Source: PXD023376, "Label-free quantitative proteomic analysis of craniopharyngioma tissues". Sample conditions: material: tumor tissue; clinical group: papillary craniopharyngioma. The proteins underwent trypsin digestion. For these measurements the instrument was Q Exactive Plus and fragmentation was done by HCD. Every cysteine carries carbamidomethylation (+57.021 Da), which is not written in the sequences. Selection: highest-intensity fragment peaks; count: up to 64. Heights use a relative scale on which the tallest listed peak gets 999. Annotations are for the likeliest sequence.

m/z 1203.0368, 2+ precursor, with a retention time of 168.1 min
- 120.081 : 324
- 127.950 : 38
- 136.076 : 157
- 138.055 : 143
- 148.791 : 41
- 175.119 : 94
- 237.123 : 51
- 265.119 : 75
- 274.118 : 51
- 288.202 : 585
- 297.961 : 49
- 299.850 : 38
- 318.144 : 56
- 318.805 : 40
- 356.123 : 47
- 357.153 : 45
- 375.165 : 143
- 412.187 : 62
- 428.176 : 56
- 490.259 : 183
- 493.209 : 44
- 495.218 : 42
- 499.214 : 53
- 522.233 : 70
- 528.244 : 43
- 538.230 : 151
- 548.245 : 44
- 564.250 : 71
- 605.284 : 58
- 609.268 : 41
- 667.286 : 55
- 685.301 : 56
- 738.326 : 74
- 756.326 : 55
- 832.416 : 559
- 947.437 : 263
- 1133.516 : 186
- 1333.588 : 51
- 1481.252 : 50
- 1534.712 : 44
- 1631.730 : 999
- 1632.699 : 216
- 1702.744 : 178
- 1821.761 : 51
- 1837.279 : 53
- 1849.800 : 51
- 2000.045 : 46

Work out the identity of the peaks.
{"175.12": "y1", "288.20": "y2", "490.26": "y4", "605.28": "y5", "832.42": "y7", "947.44": "y8", "1133.52": "y9", "1333.59": "y11", "1631.73": "y14", "1702.74": "y15", "1849.80": "y16", "274.12": "b3-H2O", "375.17": "b4-H2O", "538.23": "b5-H2O", "685.30": "b6-H2O", "756.33": "b7-H2O", "237.12": "int. TY-CO", "265.12": "int. TY", "412.19": "int. FTY", "428.18": "int. PSNE", "499.21": "int. SFTY", "120.08": "F immonium", "136.08": "Y immonium"}

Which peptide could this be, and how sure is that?
GSFTYFAPSNEAWDNLDSDIR - high

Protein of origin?
Periostin (POSTN, Q15063), residues 130 to 150.

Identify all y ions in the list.
y1, y2, y4, y5, y7, y8, y9, y11, y14, y15 and y16.

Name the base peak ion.
Peak at m/z 1631.730, assigned y14: the last 14 residues (PSNEAWDNLDSDIR), charge 1+.